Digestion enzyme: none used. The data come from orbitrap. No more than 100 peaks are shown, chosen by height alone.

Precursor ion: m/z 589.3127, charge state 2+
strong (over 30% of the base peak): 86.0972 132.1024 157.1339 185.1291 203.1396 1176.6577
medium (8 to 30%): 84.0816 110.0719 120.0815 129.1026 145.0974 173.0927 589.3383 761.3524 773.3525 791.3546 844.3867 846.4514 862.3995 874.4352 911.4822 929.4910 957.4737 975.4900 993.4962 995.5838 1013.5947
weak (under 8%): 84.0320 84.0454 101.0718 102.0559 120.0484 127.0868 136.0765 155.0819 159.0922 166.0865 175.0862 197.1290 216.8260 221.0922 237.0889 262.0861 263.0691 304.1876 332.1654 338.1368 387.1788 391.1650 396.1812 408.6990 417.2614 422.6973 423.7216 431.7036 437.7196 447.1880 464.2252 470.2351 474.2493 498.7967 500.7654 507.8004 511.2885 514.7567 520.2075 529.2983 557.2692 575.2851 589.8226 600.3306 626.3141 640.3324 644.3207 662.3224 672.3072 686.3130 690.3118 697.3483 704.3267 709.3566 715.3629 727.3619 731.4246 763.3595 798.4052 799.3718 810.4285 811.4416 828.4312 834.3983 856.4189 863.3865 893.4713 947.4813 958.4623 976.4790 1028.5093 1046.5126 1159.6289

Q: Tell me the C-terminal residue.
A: The residue is leucine or isoleucine (L/I).

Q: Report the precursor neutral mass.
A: A neutral mass of 1176.611 Da follows from (m/z − 1.00728) × 2.

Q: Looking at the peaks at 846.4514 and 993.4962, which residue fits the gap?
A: Here the gap is 147.0448, a match for methionine (M) with oxidation with its residue mass of 147.0354.

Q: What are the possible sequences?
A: ALM(+15.99)DKEGLTAL (confidence 0.99)

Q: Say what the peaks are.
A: y1+ 132.1024 | y2+ 203.1396 | y3+ 304.1876 | y7+ 731.4246 | y8+ 846.4514 | y9+ 993.4962 | b2+ 185.1291 | b3+ 332.1654 | b4+ 447.1880 | b5+ 575.2851 | b6+ 704.3267 | b7+ 761.3524 | b8+ 874.4352 | b8++ 437.7196 | b9+ 975.4900 | b10+ 1046.5126 | y9-CH4SO+ 929.4910 | y9-NH3+ 976.4790 | b5-CH4SO+ 511.2885 | b5-H2O+ 557.2692 | b6-CH4SO+ 640.3324 | b6-H2O+ 686.3130 | b7-CH4SO+ 697.3483 | b8-H2O+ 856.4189 | b9-CH4SO+ 911.4822 | b9-H2O+ 957.4737 | b9-NH3+ 958.4623 | b10-H2O+ 1028.5093 | b10-H2O++ 514.7567 | a2+ 157.1339 | internal TA-CO 145.0974 | internal TA-H2O 155.0819 | internal TA 173.0927 | internal M(+15.99)D 263.0691 | internal M(+15.99)DK 391.1650 | internal M(+15.99)DKE 520.2075 | imm. E-H2O 84.0454 | imm. K-NH3 84.0816 | imm. L/I 86.0972 | imm. E 102.0559

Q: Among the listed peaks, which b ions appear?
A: b2, b3, b4, b5, b6, b7, b8, b9 and b10.